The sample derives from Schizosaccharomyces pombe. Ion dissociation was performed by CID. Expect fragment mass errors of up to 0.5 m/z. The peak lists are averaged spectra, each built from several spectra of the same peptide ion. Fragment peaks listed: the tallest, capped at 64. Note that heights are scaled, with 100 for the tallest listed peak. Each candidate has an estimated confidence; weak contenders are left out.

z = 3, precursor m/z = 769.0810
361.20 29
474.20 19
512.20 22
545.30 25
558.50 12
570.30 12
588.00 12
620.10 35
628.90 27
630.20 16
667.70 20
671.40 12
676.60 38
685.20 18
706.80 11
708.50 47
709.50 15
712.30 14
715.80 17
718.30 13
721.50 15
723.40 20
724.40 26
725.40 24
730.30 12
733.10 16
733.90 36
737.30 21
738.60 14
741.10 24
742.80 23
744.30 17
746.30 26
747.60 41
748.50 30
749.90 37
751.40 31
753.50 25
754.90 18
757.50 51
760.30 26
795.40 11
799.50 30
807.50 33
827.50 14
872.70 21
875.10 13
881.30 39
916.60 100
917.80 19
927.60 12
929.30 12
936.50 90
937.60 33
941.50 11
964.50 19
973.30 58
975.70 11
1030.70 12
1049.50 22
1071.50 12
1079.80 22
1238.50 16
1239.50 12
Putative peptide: TPTLVTSLQNNSIEVYALDVK
Reliability: highly likely, 90%
Modifications: none
Formula: C102H169N25O35
Calculated mass: 2304.2213 Da
Explained intensity: 46%
Backbone bonds with an ion: 9 of 20
Taxon: Schizosaccharomyces pombe
Ions assigned: y3 = 361.20, y4 = 474.20, y5 = 545.30, y6 = 708.50, y7 = 807.50, y8 = 936.50, y9 = 1049.50, b9 = 941.50, b12++ = 628.90, b14++ = 749.90, b15++ = 799.50, b16++ = 881.30, b17++ = 916.60, b18++ = 973.30, b19++ = 1030.70, b12-H2O++ = 620.10, b13-H2O++ = 676.60, b14-H2O++ = 741.10, y6 iso1 = 709.50, y8 iso1 = 937.60